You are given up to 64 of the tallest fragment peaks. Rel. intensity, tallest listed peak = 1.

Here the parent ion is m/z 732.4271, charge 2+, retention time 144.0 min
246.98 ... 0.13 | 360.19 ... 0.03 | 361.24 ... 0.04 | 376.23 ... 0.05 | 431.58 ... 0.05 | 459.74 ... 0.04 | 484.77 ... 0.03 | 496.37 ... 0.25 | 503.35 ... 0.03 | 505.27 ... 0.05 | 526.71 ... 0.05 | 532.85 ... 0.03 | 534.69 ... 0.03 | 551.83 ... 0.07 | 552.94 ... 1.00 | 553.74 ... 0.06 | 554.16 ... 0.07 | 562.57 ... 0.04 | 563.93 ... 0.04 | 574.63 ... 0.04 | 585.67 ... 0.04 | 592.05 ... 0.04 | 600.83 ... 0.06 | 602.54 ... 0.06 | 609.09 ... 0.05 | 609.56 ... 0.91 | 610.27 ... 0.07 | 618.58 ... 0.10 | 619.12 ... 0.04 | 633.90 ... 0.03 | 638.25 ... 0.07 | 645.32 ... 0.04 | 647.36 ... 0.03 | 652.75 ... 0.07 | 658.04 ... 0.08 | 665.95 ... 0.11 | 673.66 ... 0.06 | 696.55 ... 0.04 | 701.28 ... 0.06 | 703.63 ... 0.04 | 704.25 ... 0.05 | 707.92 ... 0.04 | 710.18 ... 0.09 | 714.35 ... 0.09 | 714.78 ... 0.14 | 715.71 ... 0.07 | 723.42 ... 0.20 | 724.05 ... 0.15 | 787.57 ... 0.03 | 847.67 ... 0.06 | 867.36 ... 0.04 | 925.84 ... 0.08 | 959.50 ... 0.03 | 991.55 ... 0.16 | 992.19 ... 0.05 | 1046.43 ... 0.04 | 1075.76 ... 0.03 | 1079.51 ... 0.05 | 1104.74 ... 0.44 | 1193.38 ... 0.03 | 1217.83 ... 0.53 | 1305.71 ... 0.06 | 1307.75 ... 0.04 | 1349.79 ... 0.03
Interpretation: [+304.2071]-TVLIMELINN, secure
Mods: a TMTpro tag on the N-terminus | Monoisotopic mass: 1462.8390 Da | Error: +0.4 ppm | Intensity explained: 27% | Stretches of unproven order: T1-V2, I4-M5
Matched peaks: 246.98 (y2 +NN) | 360.19 (y3 +I) | 602.54 (y5 +EL) | 959.50 (y8 +LIM) | 505.27 (b2 +[+304.2071]-TV) | 618.58 (b3 +L) | 991.55 (b6 +IME) | 1104.74 (b7 +L) | 1217.83 (b8 +I) | 703.63 (a4) | 723.42 (prec-H2O++)

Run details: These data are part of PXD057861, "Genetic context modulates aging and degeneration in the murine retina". Organism of origin: Mus musculus. Conditions of this sample: material: retina; mixed conditions: nine mouse strains at 4, 12 and 18 months, both sexes, plus pooled carrier channel. Proteolysis was carried out with trypsin. Instrument and fragmentation method: Orbitrap Eclipse, CID. MS2 resolution: low (0.5 m/z tolerance).